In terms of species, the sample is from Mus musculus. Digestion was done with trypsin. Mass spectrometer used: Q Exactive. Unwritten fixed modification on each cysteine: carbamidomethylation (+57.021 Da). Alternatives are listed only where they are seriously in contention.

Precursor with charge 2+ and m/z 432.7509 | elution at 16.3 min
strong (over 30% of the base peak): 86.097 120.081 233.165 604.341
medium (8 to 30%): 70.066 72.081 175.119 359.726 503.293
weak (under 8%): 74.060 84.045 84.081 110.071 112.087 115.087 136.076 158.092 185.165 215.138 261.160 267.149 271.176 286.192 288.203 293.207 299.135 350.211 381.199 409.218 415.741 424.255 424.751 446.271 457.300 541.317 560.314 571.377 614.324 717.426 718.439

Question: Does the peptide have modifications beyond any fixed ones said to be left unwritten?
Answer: No, there is none to report.

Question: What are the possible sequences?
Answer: FLTGSALR [99%]

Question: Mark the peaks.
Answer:
| m/z | ion |
|---|---|
| 175.119 | y1 +R |
| 288.203 | y2 +L |
| 446.271 | y4 +SA |
| 503.293 | y5 +G |
| 604.341 | y6 +T |
| 717.426 | y7 +L |
| 261.160 | b2 +FL |
| 158.092 | y1-NH3 |
| 271.176 | y2-NH3 |
| 350.211 | y7-H2O++ |
| 233.165 | a2 |
| 215.138 | internal-LT |
| 74.060 | imm(T) |
| 86.097 | imm(L/I) |
| 112.087 | imm(R-NH3) |
| 120.081 | imm(F) |